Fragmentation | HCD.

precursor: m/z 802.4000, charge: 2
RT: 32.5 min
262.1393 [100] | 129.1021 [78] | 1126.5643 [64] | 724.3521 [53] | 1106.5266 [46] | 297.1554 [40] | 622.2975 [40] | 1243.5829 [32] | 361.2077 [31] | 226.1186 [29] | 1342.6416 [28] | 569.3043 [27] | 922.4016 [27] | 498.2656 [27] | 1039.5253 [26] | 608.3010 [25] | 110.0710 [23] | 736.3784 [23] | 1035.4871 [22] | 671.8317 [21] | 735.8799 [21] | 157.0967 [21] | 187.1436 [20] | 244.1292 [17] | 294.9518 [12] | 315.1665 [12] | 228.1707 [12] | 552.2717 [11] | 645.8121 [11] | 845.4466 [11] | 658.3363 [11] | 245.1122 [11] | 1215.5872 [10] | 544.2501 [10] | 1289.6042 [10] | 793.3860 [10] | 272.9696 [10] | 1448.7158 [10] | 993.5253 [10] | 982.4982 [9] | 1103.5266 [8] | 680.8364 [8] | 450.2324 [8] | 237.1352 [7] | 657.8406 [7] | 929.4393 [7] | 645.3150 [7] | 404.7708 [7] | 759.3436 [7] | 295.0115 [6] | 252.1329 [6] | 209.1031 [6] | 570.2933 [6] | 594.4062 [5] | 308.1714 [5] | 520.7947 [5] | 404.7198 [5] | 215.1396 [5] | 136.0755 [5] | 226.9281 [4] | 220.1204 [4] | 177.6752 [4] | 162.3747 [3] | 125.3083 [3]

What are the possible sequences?
GVSAYSGHYIAHVKD (0.90)

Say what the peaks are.
110.0710 [H immonium], 129.1021 [a2], 136.0755 [Y immonium], 157.0967 [b2], 209.1031 [internal AH], 226.1186 [b3-H2O], 228.1707 [internal VK], 237.1352 [internal HV], 244.1292 [b3], 245.1122 [y2-NH3], 262.1393 [y2], 297.1554 [b4-H2O], 308.1714 [internal AHV], 315.1665 [b4], 361.2077 [y3], 498.2656 [y4], 552.2717 [y5-NH3], 569.3043 [y5], 622.2975 [b12²⁺], 645.3150 [y11²⁺], 671.8317 [b13²⁺], 680.8364 [y12²⁺], 724.3521 [y13²⁺], 735.8799 [b14²⁺], 736.3784 [b14²⁺ isotope], 759.3436 [b8], 793.3860 [precursor-H2O²⁺], 845.4466 [y7], 922.4016 [b9], 982.4982 [y8], 1035.4871 [b10], 1039.5253 [y9], 1106.5266 [b11], 1126.5643 [y10], 1215.5872 [a12], 1243.5829 [b12], 1342.6416 [b13]

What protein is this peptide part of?
Ubiquitin carboxyl-terminal hydrolase 48 (USP48, Q86UV5), residues 346 to 360.